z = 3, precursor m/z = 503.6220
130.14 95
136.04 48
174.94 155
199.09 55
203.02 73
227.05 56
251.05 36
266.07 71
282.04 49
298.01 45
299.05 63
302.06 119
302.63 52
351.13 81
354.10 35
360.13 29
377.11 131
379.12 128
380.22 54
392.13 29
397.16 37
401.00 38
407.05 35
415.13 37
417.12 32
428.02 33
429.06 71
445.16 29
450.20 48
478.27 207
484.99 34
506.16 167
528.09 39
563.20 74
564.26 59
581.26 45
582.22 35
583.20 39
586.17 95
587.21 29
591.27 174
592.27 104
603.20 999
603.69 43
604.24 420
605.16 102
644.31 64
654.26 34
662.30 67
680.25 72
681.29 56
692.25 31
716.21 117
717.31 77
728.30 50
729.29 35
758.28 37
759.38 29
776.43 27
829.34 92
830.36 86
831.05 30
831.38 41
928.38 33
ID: TTPPAIVLLPEAMR
Assignment confidence: 0.99
Modifications: none
Chemical formula: C68H117N17O19S
Calculated mass: 1507.8432 Da
Mass error: +0.6 ppm
Share of listed intensity explained: 46%
Cleavages seen: 8 of 13
Taxon: Trichodesmium erythraeum
Residues the ladder does not order: P3-I6, A12-M13
Interpreted peaks:
  174.94 y1
  203.02 b2
  282.04 b3-H2O
  302.06 y5 2+
  377.11 y3
  379.12 b4-H2O
  415.13 y7 2+
  506.16 y4
  563.20 b6-H2O
  581.26 b6
  586.17 y5-NH3
  587.21 y5-NH3 iso1
  603.20 y5
  662.30 b7-H2O
  680.25 b7
  716.21 y6
  829.34 y7
  928.38 y8

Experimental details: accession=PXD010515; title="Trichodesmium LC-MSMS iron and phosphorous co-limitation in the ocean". Source species: Trichodesmium erythraeum IMS101. enzyme=trypsin. The mass spectrometer was Orbitrap Fusion. Fragment tolerance: 0.5 m/z.